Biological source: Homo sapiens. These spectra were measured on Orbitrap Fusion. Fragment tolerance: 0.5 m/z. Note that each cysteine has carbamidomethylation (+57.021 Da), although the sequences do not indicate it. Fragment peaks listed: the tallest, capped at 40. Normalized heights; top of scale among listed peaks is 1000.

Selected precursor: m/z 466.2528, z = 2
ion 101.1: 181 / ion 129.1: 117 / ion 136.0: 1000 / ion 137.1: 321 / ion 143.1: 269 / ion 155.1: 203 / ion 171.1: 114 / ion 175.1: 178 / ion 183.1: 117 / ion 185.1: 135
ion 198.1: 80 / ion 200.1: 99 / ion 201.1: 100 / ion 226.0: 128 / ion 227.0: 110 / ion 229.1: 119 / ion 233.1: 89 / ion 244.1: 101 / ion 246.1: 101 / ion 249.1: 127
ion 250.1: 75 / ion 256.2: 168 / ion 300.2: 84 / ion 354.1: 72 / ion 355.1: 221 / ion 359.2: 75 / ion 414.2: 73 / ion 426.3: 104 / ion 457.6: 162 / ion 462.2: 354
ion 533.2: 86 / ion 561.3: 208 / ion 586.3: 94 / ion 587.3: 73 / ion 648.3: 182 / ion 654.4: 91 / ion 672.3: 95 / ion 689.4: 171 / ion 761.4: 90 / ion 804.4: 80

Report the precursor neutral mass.
Neutral mass: 930.491 Da; formula: (m/z − 1.00728) × 2.

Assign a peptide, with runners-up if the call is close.
YNDIAVTK(+8)
Match confidence: high, 99%

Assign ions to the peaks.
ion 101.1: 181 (n/a) / ion 129.1: 117 (n/a) / ion 136.0: 1000 (n/a) / ion 137.1: 321 (n/a) / ion 143.1: 269 (n/a) / ion 155.1: 203 (y1) / ion 171.1: 114 (n/a) / ion 175.1: 178 (n/a) / ion 183.1: 117 (n/a) / ion 185.1: 135 (n/a)
ion 198.1: 80 (n/a) / ion 200.1: 99 (n/a) / ion 201.1: 100 (n/a) / ion 226.0: 128 (n/a) / ion 227.0: 110 (n/a) / ion 229.1: 119 (n/a) / ion 233.1: 89 (n/a) / ion 244.1: 101 (n/a) / ion 246.1: 101 (n/a) / ion 249.1: 127 (n/a)
ion 250.1: 75 (n/a) / ion 256.2: 168 (y2) / ion 300.2: 84 (n/a) / ion 354.1: 72 (n/a) / ion 355.1: 221 (y3) / ion 359.2: 75 (n/a) / ion 414.2: 73 (n/a) / ion 426.3: 104 (y4) / ion 457.6: 162 (n/a) / ion 462.2: 354 (n/a)
ion 533.2: 86 (n/a) / ion 561.3: 208 (n/a) / ion 586.3: 94 (n/a) / ion 587.3: 73 (n/a) / ion 648.3: 182 (n/a) / ion 654.4: 91 (y6) / ion 672.3: 95 (n/a) / ion 689.4: 171 (n/a) / ion 761.4: 90 (n/a) / ion 804.4: 80 (n/a)

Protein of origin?
Ubiquitin carboxyl-terminal hydrolase 25 (USP25, Q9UHP3), residues 623 to 630.

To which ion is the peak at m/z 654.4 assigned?
m/z 654.4 is y6: the last 6 residues (DIAVTK), charge 1+.

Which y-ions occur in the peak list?
y1, y2, y3, y4 and y6.